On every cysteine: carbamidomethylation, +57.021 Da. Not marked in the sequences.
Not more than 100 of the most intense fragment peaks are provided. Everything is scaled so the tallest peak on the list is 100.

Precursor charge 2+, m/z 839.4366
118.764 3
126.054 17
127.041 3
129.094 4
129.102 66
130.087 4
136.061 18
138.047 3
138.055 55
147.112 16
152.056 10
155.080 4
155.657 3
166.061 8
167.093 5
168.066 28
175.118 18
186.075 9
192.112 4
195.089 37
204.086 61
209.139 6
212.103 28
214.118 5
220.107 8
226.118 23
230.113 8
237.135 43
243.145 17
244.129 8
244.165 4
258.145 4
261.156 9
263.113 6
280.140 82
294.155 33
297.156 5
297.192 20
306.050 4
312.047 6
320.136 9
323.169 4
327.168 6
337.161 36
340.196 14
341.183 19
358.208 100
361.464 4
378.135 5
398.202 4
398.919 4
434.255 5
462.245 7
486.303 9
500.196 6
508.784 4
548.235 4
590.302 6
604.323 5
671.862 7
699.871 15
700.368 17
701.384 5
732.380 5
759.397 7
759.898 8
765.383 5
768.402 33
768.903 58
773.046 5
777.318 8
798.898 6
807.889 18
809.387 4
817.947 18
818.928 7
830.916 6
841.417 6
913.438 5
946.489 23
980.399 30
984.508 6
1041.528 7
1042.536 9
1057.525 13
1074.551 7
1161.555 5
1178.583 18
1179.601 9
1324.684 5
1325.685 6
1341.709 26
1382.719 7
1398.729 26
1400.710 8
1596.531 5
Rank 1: [Carbamyl]-VHGPGIQSGTTNKPNK
Confidence in the match: confident
Competing matches: nothing close
Elemental formula: C70H116N24O24
Calculated monoisotopic mass: 1676.8594 Da
Error: -0.5 ppm
Matched intensity: 49%
Bonds covered: 10 of 15
Protein: Filamin-A (FLNA, P21333)
Protein's organism: Homo sapiens
Residues whose order the peaks leave open: P4-I6, S8-T10, T11-N12
Marked peaks: 147.112: y1+ | 261.156: y2+ | 358.208: y3+ | 486.303: y4+ | 701.384: y6+ | 946.489: y9+ | 1074.551: y10+ | 1341.709: y13+ | 1398.729: y14+ | 699.871: y14++ | 768.402: y15++ | 280.140: b2+ | 337.161: b3+ | 604.323: b6+ | 732.380: b7+ | 129.102: y1-H2O+ | 130.087: y1-NH3+ | 243.145: y2-H2O+ | 244.129: y2-NH3+ | 340.196: y3-H2O+ | 341.183: y3-NH3+ | 1057.525: y10-NH3+ | 1324.684: y13-NH3+ | 759.397: y15-H2O++ | 759.898: y15-NH3++ | 1400.710: b14-NH3+ | 700.368: b14-H2O++ | 830.916: parent-NH3++ | 212.103: internal GPG | 768.903: y15++ M+1 | 1325.685: y13-NH3+ M+1

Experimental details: Sample source (organism): Homo sapiens. Sample details: material: lung tissue; clinical group: lung squamous cell carcinoma tumor; method: label-free LC-MS/MS, Q Exactive, basic reversed-phase fractionation; fraction: bRPLC fraction 05. The digesting enzyme was trypsin. Fragmented by HCD.